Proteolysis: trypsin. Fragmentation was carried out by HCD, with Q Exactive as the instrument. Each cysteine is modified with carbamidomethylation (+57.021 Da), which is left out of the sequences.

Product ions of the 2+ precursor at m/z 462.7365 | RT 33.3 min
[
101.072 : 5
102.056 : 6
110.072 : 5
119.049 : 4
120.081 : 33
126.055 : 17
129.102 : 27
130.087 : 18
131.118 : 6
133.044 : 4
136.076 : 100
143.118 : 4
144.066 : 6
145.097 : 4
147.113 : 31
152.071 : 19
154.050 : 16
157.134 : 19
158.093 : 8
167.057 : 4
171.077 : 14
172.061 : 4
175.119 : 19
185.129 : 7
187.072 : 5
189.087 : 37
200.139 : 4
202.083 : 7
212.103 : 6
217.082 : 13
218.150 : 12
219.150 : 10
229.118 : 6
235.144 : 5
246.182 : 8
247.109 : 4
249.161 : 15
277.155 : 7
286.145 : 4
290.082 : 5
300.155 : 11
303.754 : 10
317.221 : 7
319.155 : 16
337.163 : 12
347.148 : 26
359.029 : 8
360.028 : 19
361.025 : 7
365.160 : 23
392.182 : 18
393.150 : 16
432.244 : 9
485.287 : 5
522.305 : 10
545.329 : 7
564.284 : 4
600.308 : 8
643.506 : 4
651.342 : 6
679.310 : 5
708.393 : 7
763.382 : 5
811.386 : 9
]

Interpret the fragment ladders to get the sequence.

Charge 2+ and m/z 462.7365 put the neutral mass of the precursor at 923.458 Da.

From the C-terminus, the y series, with water plus one proton (19.018) as its origin:
y1 147.113: +128.095 = K
y2 246.182: +99.069 = V
y3 317.221: +71.039 = A
y4 432.244: +115.023 = D
y5 545.329: +113.085 = L/I
y6 708.393: +163.064 = Y
Mass difference, last y ion to MH+: 216.07 = a mass that would fit D + T, or E + S

Putting the steps together: [216.07]YLDAVK. This is not a full sequence. Leu and Ile weigh the same, so both are written L.

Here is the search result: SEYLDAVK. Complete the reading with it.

SE accounts for the 216.07 gap (calc. 216.075).
Peptide mass: 923.460 Da (calculated).

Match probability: 99%
Annotated peaks: 147.113 (y1), 246.182 (y2), 317.221 (y3), 432.244 (y4), 545.329 (y5), 708.393 (y6), 217.082 (b2), 129.102 (y1-H2O), 130.087 (y1-NH3), 189.087 (a2), 300.155 (int LDA), 392.182 (int YLD), 102.056 (E immonium), 136.076 (Y immonium)